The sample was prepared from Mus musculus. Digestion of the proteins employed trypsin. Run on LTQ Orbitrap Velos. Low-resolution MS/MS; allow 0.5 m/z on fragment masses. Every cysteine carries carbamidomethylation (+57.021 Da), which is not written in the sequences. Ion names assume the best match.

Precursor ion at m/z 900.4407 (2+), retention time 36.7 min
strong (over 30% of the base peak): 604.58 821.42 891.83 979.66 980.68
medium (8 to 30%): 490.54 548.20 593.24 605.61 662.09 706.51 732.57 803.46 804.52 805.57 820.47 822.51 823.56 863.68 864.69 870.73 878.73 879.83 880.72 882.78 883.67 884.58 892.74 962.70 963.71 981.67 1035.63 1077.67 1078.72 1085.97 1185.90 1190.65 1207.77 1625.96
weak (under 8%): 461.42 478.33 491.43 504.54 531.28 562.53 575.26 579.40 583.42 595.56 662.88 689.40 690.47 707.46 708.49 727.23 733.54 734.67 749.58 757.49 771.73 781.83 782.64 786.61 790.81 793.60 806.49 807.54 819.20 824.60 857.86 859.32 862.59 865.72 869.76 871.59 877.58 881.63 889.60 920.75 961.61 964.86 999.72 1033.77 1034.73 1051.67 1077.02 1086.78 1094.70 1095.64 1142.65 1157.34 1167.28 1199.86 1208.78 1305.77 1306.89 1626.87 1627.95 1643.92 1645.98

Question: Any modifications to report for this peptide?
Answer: Negative.

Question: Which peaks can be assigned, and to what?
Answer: 579.40 [y4], 749.58 [y6], 880.72 [y7], 979.66 [y8], 490.54 [y8^2], 1094.70 [y9], 548.20 [y9^2], 1207.77 [y10], 604.58 [y10^2], 662.09 [y11^2], 593.24 [b5], 706.51 [b6], 821.42 [b7], 1051.67 [b9], 1625.96 [b14], 732.57 [y6-17], 862.59 [y7-18], 961.61 [y8-18], 962.70 [y8-17], 1077.67 [y9-17], 1190.65 [y10-17], 575.26 [b5-18], 689.40 [b6-17], 803.46 [b7-18], 891.83 [precursor-18^2], 707.46 [b6+i], 733.54 [y6-17+i], 822.51 [b7+i], 881.63 [y7+i], 980.68 [y8+i], 1078.72 [y9-17+i], 1208.78 [y10+i], 1626.87 [b14+i]

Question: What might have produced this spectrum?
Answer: YGQEDIDVMGLTFRR, probability 99%